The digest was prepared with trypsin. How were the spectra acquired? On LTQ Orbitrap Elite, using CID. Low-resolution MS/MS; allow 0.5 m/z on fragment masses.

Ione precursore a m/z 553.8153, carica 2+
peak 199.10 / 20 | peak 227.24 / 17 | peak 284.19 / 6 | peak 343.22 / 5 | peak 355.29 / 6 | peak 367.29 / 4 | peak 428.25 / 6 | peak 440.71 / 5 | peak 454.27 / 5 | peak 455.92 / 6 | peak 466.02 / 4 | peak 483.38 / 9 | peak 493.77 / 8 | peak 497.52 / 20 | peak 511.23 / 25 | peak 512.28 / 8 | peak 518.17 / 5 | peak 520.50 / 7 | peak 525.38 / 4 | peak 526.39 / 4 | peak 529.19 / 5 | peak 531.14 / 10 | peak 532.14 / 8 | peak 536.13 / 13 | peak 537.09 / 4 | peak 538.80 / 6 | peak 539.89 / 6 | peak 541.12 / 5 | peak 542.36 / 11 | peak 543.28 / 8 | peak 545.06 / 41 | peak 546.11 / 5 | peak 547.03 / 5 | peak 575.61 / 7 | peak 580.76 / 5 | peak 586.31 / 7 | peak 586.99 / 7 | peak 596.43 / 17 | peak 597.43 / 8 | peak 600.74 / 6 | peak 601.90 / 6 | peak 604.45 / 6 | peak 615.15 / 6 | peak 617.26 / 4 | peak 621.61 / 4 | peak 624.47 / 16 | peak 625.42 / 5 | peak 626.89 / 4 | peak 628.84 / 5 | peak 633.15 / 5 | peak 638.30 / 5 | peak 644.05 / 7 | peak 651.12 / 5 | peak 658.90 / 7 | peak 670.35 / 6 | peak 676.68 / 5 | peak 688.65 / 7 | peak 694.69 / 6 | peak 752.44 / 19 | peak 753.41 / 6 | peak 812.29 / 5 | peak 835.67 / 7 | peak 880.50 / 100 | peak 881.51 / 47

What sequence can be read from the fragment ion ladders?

Neutral mass 1105.616 Da (precursor m/z 553.8153, 2+).

y ladder from the C-terminus, baseline water + proton = 19.018:
y(n) 367.29: +348.27 = an open gap
y(n) 454.27: +86.98 = S
y(n) 511.23: +56.96 = G
y(n) 624.47: +113.24 = L/I
y(n) 752.44: +127.97 = K/Q
y(n) 880.50: +128.06 = a gap that may be K/Q, or A + G (this step gives no order)
From the last y ion to the whole peptide (MH+): 226.12 = a gap that may be E + P, or L/I + L/I (this step gives no order)

The b ions, taken from the N-terminus, build up from a proton (1.007):
b2 227.24: +226.23 = a gap that may be E + P, or L/I + L/I (this step gives no order)
b3 284.19: +56.95 = G
b4 355.29: +71.10 = A
b5 483.38: +128.09 = K/Q
b6 596.43: +113.05 = L/I

Combined: <gap 226.23>GA(K/Q)LGS<gap 348.27>. These steps give only the mass of each gap. Leu and Ile weigh the same, so both are written L.

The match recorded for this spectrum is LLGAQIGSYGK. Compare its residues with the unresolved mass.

226.23 = LL (calculated 226.168)
348.27 = YGK (calculated 348.180)
Calculated mass 1105.613 Da; observed 1105.616 Da.

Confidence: near certain
Peak labels:
367.29	y3 +YGK
454.27	y4 +S
511.23	y5 +G
624.47	y6 +I
752.44	y7 +Q
880.50	y9 +GA
497.52	y10^2+ +L
227.24	b2 +LL
284.19	b3 +G
355.29	b4 +A
483.38	b5 +Q
596.43	b6 +I
199.10	a2
545.06	p-H2O^2+
512.28	y5 13C
597.43	b6 13C
753.41	y7 13C
881.51	y9 13C